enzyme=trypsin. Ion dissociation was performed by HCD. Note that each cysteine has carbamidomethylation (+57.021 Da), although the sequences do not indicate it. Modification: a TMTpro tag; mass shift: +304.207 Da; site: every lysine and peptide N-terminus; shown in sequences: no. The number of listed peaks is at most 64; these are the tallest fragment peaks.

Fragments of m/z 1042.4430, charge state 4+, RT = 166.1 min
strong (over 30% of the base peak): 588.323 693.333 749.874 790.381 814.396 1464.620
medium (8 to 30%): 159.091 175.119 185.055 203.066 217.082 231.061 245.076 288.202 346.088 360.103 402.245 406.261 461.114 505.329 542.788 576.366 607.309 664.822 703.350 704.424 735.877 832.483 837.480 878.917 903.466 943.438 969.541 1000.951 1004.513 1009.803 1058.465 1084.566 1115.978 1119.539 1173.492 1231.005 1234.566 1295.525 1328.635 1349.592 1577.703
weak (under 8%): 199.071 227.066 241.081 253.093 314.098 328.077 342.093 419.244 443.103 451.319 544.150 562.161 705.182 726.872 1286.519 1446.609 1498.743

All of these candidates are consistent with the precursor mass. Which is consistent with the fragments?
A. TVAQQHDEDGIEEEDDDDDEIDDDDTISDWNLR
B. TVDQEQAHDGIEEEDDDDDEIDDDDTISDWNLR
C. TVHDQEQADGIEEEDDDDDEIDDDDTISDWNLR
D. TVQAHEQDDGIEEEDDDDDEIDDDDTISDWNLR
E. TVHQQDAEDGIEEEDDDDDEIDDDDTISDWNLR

A

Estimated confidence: very strong
Fragment matches:
mz,ion
159.091,W immonium
175.119,y1
185.055,SD-H2O internal
199.071,DT-H2O internal
203.066,SD internal
217.082,DT internal
227.066,DE-H2O internal
231.061,DD internal
245.076,DE internal
253.093,HD internal
288.202,y2
342.093,DED-H2O internal
346.088,DDD internal
360.103,DED internal
402.245,y3
406.261,b1
461.114,DDDD internal
505.329,b2
542.788,b7^2
576.366,b3
588.323,y4
607.309,b8^2
664.822,b9^2
693.333,b10^2
703.350,y5
704.424,b4
749.874,b11^2
790.381,y6
814.396,b12^2
832.483,b5
878.917,b13^2
903.466,y7
943.438,b14^2
969.541,b6
1000.951,b15^2
1004.513,y8
1058.465,b16^2
1084.566,b7
1115.978,b17^2
1119.539,y9
1173.492,b18^2
1231.005,b19^2
1234.566,y10
1286.519,b20-H2O^2
1295.525,b20^2
1328.635,b9
1349.592,y11
1446.609,y12-H2O
1464.620,y12
1498.743,b11
1577.703,y13